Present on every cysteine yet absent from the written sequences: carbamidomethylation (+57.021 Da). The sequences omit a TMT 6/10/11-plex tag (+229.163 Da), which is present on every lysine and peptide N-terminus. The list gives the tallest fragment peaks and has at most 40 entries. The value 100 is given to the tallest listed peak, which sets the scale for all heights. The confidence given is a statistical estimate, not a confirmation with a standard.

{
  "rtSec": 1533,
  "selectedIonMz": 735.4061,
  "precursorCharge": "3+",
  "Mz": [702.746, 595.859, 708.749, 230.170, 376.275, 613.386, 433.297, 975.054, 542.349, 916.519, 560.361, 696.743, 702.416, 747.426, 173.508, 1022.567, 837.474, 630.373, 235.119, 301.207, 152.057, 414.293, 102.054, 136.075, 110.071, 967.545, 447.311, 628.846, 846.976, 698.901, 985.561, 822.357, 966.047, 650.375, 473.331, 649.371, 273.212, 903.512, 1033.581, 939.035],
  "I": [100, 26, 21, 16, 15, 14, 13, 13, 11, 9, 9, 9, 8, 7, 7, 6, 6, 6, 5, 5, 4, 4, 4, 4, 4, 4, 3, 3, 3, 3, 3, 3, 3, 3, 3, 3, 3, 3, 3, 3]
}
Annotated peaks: {"376.275": "y1", "433.297": "y2", "649.371": "y4", "595.859": "y7^2", "301.207": "b1", "414.293": "b2", "542.349": "b3", "613.386": "b4", "630.373": "y8-H3PO4^2", "698.901": "y9-H3PO4^2", "747.426": "y10-H3PO4^2", "846.976": "y12-H3PO4^2", "903.512": "y13-H3PO4^2", "916.519": "b7-H3PO4", "837.474": "b12-H3PO4^2", "273.212": "a1", "702.746": "precursor-H3PO4^3", "235.119": "int. PH", "110.071": "imm H", "230.170": "tag ion"}
Sequence: ALQAPHS[Phospho]PSKTDGK
Match confidence: 0.99
Alternative assignments: none found
Molecular formula: C85[13C]12H162N22[15N]3O30P
Precursor mass error: -0.3 ppm
Cleavages seen: 8 of 13
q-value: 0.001
Order not shown by the fragments: P5-S7, P8-K10, T11-D12

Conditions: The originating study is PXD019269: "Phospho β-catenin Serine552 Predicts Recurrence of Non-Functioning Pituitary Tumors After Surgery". Source species: Homo sapiens. The sample: material: pituitary tumour tissue; clinical group: non-functioning pituitary tumour; extract: TiO2 phosphopeptide enrichment; tmt channels: non-invasive/non-recurrent (126), invasive (127, 129), recurrent (130); fraction: bRPLC fraction 8. Protease: trypsin. Fragmentation: HCD; instrument: LTQ Orbitrap.